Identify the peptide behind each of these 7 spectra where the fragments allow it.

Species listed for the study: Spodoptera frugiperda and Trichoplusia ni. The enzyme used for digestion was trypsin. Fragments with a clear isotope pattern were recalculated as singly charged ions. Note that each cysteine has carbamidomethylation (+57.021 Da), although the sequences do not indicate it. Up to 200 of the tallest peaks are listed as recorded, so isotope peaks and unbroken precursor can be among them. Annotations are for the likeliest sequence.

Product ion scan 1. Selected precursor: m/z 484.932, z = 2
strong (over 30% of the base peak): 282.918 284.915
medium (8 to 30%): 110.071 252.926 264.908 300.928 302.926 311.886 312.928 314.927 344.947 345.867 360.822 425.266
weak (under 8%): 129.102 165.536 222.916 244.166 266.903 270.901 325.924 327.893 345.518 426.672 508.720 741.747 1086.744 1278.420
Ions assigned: no ion series assigned
Proposed peptide: unassigned

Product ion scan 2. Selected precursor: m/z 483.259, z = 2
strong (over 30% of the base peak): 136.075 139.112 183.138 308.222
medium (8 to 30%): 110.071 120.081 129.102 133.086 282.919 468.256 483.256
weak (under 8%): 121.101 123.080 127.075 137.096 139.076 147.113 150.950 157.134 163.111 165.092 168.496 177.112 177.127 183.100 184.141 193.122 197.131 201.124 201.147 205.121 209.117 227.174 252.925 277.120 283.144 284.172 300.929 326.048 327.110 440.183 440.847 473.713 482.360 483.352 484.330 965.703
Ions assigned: no ion series assigned
Proposed peptide: none found

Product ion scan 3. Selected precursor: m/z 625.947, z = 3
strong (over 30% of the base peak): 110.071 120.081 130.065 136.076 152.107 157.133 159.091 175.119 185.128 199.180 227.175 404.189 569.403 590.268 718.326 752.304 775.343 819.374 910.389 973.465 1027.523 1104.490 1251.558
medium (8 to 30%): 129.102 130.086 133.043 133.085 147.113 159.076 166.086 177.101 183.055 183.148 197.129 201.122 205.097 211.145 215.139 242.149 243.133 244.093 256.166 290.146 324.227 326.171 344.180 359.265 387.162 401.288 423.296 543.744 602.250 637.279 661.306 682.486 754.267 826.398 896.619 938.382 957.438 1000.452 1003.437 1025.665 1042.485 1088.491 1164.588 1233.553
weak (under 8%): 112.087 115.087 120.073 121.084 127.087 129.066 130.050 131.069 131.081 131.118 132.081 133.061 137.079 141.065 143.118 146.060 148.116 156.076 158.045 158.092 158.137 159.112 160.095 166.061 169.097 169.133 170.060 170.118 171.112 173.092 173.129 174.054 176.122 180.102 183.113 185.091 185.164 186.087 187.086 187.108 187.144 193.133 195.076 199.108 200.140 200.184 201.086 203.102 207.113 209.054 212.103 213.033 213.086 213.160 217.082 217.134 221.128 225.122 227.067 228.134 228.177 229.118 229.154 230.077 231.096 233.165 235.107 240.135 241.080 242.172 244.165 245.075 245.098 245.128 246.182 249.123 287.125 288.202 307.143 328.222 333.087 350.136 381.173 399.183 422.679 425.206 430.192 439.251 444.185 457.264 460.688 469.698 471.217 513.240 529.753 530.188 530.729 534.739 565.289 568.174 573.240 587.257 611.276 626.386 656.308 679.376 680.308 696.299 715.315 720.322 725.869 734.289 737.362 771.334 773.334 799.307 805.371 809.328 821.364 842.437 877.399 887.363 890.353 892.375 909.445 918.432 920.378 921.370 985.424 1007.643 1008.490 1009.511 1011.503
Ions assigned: no ion series assigned
Proposed peptide: unassigned

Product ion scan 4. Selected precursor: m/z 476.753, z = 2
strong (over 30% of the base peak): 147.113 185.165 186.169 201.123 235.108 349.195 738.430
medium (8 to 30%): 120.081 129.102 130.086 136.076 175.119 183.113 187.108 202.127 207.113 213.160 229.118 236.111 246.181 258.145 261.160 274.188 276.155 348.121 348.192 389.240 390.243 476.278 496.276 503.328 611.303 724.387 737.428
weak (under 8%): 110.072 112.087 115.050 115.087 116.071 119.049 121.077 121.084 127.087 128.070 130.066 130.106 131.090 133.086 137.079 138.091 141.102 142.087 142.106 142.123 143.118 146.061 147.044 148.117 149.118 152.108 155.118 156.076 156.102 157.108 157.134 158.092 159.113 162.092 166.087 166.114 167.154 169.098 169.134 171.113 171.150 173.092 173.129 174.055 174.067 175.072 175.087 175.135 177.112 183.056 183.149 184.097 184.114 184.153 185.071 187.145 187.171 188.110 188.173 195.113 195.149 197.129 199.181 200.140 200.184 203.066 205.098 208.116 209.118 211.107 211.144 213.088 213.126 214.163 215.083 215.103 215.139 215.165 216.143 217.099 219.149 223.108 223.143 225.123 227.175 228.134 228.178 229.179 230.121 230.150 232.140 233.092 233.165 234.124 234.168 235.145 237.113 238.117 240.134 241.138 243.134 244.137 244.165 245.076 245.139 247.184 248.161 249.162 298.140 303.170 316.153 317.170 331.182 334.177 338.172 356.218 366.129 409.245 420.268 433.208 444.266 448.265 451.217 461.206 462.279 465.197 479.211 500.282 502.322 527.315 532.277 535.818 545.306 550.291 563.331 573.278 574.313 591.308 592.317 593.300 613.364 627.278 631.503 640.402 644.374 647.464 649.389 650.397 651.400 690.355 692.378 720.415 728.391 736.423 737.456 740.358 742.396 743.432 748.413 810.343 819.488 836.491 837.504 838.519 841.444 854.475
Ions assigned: a2 at 201.123 | y1 at 147.113 | b2 at 229.118 | y1-H2O at 129.102 | y6 at 724.387 | immonium Y at 136.076 | y5 at 611.303 | y1-NH3 at 130.086 | y2 at 246.181 | y4 at 496.276 | internal-DSY-H2O at 348.121 | a2 iso1 at 202.127 | internal-DSY at 366.129 | internal-LDS at 316.153 | internal-LDS-H2O at 298.140 | y1 iso1 at 148.117 | y3 at 409.245 | y1-H2O iso1 at 130.106 | b2 iso1 at 230.121 | internal-LDSY at 479.211 | internal-DSYV at 465.197 | y1-NH3 iso1 at 131.090 | y2 iso1 at 247.184 | b2-H2O at 211.107 | immonium Y iso1 at 137.079
Proposed peptide: DLLDSYVK (95%)

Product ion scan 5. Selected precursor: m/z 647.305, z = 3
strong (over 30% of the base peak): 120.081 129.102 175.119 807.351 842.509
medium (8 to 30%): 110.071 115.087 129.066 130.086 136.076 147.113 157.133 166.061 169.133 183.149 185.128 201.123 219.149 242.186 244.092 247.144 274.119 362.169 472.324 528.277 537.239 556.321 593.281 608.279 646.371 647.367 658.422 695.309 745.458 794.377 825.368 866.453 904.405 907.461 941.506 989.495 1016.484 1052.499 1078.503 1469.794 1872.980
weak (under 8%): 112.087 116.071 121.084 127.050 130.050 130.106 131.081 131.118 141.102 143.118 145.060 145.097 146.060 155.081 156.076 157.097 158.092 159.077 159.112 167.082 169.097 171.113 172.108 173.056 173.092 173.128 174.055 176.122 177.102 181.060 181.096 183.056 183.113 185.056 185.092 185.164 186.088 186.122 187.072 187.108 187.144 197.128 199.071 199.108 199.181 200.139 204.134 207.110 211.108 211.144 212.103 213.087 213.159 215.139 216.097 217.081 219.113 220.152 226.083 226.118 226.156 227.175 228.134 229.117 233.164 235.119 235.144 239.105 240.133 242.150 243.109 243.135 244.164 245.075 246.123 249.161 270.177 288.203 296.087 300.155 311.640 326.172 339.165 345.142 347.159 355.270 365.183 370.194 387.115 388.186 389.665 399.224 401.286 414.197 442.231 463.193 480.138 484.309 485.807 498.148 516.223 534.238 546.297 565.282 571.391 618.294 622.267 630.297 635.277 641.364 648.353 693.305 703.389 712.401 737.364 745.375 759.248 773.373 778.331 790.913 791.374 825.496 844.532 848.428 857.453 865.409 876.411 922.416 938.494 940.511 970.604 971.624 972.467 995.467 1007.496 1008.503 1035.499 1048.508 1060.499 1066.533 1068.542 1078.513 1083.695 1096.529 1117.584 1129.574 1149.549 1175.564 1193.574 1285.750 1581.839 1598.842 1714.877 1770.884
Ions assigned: y1 at 175.119 | b8-H2O at 904.405 | immonium Y at 136.076 | b8 at 922.416 | b6++ at 347.159 | b2-H2O at 226.118 | y1-NH3 at 158.092 | b5++ at 311.640 | y6 at 693.305 | immonium R-NH3 at 112.087 | y1 iso1 at 176.122
Proposed peptide: KDNYTAQTVPESNTSER (50%)

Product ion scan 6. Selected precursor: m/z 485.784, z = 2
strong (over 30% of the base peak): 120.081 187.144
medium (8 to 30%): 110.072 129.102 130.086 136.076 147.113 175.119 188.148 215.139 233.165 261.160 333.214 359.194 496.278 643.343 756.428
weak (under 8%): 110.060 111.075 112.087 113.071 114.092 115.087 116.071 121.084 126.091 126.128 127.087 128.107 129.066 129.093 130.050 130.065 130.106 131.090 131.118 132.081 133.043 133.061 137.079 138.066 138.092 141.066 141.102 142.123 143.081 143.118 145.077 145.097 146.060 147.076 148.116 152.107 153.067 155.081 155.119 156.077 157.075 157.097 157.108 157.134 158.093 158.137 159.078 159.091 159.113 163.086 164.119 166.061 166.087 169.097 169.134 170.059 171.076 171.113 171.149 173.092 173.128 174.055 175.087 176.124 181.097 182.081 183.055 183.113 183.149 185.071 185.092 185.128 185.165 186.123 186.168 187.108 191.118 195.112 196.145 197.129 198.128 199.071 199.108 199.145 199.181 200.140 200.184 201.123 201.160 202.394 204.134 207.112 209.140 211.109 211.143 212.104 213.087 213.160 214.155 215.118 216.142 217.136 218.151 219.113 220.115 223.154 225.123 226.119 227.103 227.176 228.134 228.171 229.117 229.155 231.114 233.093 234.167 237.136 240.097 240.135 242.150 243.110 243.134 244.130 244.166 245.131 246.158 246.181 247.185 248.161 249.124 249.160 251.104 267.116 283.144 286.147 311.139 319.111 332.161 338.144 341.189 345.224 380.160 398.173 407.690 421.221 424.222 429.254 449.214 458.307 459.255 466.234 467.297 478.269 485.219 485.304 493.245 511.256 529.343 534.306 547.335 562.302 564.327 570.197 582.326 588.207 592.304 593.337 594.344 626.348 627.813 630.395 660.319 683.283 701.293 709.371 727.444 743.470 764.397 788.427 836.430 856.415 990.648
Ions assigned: a2 at 187.144 | immonium F at 120.081 | y1 at 147.113 | b2 at 215.139 | y1-H2O at 129.102 | y6 at 756.428 | immonium Y at 136.076 | internal-LF at 261.160 | y5 at 643.343 | y1-NH3 at 130.086 | internal-LF-CO at 233.165 | y4 at 496.278 | y3 at 333.214 | a2 iso1 at 188.148 | y2 at 246.181 | internal-FYS-H2O at 380.160 | internal-LL-CO at 199.181 | internal-FY-CO at 283.144 | immonium F iso1 at 121.084 | internal-FYS at 398.173 | internal-FY at 311.139 | internal-SV at 187.108 | internal-YS at 251.104 | b2-H2O at 197.129 | internal-SV-CO at 159.113 | b2 iso1 at 216.142 | internal-LFYS at 511.256 | internal-LFY at 424.222 | internal-LF-CO iso1 at 234.167 | internal-LL at 227.176 | y4-H2O at 478.269 | y2-H2O at 228.171 | internal-SV-H2O at 169.097 | y2 iso1 at 247.185 | immonium Y iso1 at 137.079 | internal-YS-H2O at 233.093 | y1 iso1 at 148.116 | y2-NH3 at 229.155 | internal-LL-CO iso1 at 200.184 | y1-NH3 iso1 at 131.090
Proposed peptide: TLLFYSVK (95%)

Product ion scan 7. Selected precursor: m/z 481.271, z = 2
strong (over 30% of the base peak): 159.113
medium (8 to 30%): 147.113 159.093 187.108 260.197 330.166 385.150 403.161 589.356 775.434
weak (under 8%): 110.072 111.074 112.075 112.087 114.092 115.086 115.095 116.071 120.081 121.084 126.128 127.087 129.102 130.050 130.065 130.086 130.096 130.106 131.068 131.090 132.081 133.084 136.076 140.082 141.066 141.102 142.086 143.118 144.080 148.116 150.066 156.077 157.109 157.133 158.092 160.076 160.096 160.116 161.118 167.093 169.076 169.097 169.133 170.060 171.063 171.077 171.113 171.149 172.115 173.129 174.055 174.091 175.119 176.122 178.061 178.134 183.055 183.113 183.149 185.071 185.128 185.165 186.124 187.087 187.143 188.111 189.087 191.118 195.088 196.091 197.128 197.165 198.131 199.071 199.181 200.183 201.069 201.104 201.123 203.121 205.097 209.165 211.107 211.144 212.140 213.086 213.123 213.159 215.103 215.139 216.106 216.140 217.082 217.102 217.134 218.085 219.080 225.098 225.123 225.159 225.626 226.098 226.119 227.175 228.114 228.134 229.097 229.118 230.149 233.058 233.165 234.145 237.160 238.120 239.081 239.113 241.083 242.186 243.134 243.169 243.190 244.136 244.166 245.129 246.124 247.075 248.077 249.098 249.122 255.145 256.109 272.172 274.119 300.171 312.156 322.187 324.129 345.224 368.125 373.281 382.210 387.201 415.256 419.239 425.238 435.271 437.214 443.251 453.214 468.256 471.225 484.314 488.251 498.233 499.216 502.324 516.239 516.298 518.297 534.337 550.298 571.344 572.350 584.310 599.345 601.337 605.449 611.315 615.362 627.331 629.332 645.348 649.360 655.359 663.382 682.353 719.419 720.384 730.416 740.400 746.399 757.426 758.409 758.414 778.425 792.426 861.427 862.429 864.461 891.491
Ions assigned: a2 at 159.113 | immonium W at 159.093 | y6 at 775.434 | internal-WSE at 403.161 | internal-WSE-H2O at 385.150 | y2 at 260.197 | y5 at 589.356 | b2 at 187.108 | y1 at 147.113 | internal-SEI at 330.166 | a2 iso1 at 160.116 | y1-H2O at 129.102 | y6-NH3 at 758.409 | y3 at 373.281 | internal-SE at 217.082 | y1-NH3 at 130.086 | internal-WS at 274.119 | y4 at 502.324 | internal-WS-H2O at 256.109 | internal-EI-CO at 215.139 | internal-IL-CO at 199.181 | internal-SEIL at 443.251 | immonium W iso1 at 160.096 | internal-EI at 243.134 | y2-H2O at 242.186 | y4-H2O at 484.314 | internal-IL at 227.175 | internal-SEI-H2O at 312.156 | b2 iso1 at 188.111 | y6-H2O at 757.426 | b2-H2O at 169.097 | internal-WS-CO at 246.124 | internal-SE-CO at 189.087 | a2 iso2 at 161.118 | y1 iso1 at 148.116 | internal-EI-H2O at 225.123 | y5-H2O at 571.344 | internal-SE iso1 at 218.085 | internal-IL-CO iso1 at 200.183 | internal-SE-H2O at 199.071 | y2-NH3 at 243.169 | internal-EI iso1 at 244.136 | internal-EI-CO iso1 at 216.140 | y2-H2O iso1 at 243.190
Proposed peptide: SVWSEILK (95%)